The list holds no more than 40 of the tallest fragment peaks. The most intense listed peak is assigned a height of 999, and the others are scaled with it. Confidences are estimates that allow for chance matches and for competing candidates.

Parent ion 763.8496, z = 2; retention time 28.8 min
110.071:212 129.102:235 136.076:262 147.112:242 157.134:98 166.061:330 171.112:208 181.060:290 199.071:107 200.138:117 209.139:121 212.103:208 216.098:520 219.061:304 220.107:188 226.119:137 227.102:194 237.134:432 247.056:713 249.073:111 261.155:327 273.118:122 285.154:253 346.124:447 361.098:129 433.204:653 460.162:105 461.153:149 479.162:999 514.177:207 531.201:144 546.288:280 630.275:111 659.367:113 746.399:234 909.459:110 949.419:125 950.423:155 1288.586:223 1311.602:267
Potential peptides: {"SQGTDEYSLIGDNK": "firm, 99%"}
PTMs: none
Error: -3.3 ppm
Share of listed intensity explained: 38%
Backbone bonds with an ion: 9 of 13
Order not fixed by the main ion series: S1-Q2, T4-E6, G11-D12
Annotation: 129.102 is y1-H2O; 136.076 is immonium Y; 147.112 is y1; 199.071 is b2-NH3; 216.098 is b2; 261.155 is y2; 273.118 is b3; 346.124 is int(TDE); 433.204 is y4; 546.288 is y5; 659.367 is y6; 746.399 is y7; 909.459 is y8; 1311.602 is y12

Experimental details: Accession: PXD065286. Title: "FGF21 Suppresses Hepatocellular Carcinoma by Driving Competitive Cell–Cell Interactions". Species sampled: Canis lupus familiaris. Experimental condition: strain: MDCK; material: cells; genotype: FLAG-tagged ASK1 stable expression with tetracycline-inducible Scrib shRNA; extract: biotin switch, anti-FLAG immunoprecipitation of ASK1, trypsin digest. The protease used was trypsin. Spectra from Q Exactive.